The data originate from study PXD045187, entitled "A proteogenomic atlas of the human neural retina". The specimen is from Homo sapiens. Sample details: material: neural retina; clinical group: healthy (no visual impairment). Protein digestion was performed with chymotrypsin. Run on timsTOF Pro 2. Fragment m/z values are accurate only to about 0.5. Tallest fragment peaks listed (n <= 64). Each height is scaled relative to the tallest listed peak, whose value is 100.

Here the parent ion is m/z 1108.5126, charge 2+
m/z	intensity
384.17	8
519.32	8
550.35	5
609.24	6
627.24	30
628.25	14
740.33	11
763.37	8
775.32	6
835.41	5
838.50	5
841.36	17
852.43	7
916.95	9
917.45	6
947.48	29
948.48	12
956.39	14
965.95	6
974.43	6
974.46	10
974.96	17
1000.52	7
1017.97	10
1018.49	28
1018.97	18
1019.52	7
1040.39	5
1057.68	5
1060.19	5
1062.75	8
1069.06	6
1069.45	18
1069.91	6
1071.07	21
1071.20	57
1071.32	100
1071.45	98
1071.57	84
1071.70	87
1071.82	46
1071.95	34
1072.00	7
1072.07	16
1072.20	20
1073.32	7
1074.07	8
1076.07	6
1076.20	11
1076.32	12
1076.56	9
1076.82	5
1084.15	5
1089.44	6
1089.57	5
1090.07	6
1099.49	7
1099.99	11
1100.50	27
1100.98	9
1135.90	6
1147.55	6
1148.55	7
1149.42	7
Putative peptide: AKTAFDEAIAELDTLNEDSY
Certainty: 99%
Modified residues: none | Chemical formula: C96H146N22O38 | Calculated mass: 2215.0168 Da | Error: -2.8 ppm | Matched intensity: 26% | Protein: 14-3-3 protein theta (YWHAQ, P27348) | Observed mass: 2215.011 Da
Annotation:
384.17	8	y3
519.32	8	b5
550.35	5	unassigned
609.24	6	y5-H2O
627.24	30	y5
628.25	14	y5 iso1
740.33	11	y6
763.37	8	b7
775.32	6	unassigned
835.41	5	unassigned
838.50	5	unassigned
841.36	17	y7
852.43	7	unassigned
916.95	9	b17++
917.45	6	unassigned
947.48	29	b9
948.48	12	b9 iso1
956.39	14	y8
965.95	6	unassigned
974.43	6	unassigned
974.46	10	b18++
974.96	17	unassigned
1000.52	7	b10-H2O
1017.97	10	b19++
1018.49	28	b10
1018.97	18	unassigned
1019.52	7	unassigned
1040.39	5	unassigned
1057.68	5	unassigned
1060.19	5	unassigned
1062.75	8	unassigned
1069.06	6	unassigned
1069.45	18	y9
1069.91	6	unassigned
1071.07	21	unassigned
1071.20	57	unassigned
1071.32	100	unassigned
1071.45	98	unassigned
1071.57	84	unassigned
1071.70	87	unassigned
1071.82	46	unassigned
1071.95	34	unassigned
1072.00	7	unassigned
1072.07	16	unassigned
1072.20	20	unassigned
1073.32	7	unassigned
1074.07	8	unassigned
1076.07	6	unassigned
1076.20	11	unassigned
1076.32	12	unassigned
1076.56	9	unassigned
1076.82	5	unassigned
1084.15	5	unassigned
1089.44	6	unassigned
1089.57	5	unassigned
1090.07	6	unassigned
1099.49	7	precursor-H2O++
1099.99	11	unassigned
1100.50	27	precursor-NH3++
1100.98	9	unassigned
1135.90	6	unassigned
1147.55	6	b11
1148.55	7	unassigned
1149.42	7	unassigned